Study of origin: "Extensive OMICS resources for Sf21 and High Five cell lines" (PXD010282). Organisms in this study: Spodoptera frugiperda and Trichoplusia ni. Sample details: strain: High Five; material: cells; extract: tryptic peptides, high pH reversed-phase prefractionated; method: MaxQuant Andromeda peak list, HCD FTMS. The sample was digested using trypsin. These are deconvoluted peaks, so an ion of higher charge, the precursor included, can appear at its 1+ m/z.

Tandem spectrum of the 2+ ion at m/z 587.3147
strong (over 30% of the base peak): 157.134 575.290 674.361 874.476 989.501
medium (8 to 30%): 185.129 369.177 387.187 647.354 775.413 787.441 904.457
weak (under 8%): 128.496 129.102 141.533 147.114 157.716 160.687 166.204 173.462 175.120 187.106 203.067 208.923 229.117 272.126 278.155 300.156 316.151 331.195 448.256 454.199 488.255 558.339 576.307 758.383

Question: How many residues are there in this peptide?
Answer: Number of residues: 11.

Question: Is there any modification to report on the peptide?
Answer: Yes. Modification(s): deamidation on N3.

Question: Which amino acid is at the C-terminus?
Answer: R (arginine).

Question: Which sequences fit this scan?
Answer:
- AIN[+0.9840]SIVSQGQR (99%)

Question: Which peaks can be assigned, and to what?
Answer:
m/z 989.501: y9
m/z 674.361: y6
m/z 157.134: a2
m/z 575.290: y5
m/z 874.476: y8
m/z 185.129: b2
m/z 369.177: b4-H2O
m/z 387.187: b4
m/z 787.441: y7
m/z 300.156: b3
m/z 316.151: int IN[+0.9840]S
m/z 229.117: int IN[+0.9840]
m/z 203.067: int N[+0.9840]S
m/z 175.120: y1
m/z 488.255: y4
m/z 187.106: int VS

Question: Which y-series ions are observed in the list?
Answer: y1, y4, y5, y6, y7, y8 and y9.

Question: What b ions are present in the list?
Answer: b2, b3 and b4.

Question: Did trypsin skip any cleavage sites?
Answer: No site was missed.

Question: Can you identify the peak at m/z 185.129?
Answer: Assignment for m/z 185.129: b2, i.e. the first 2 residues (AI), charge 1+.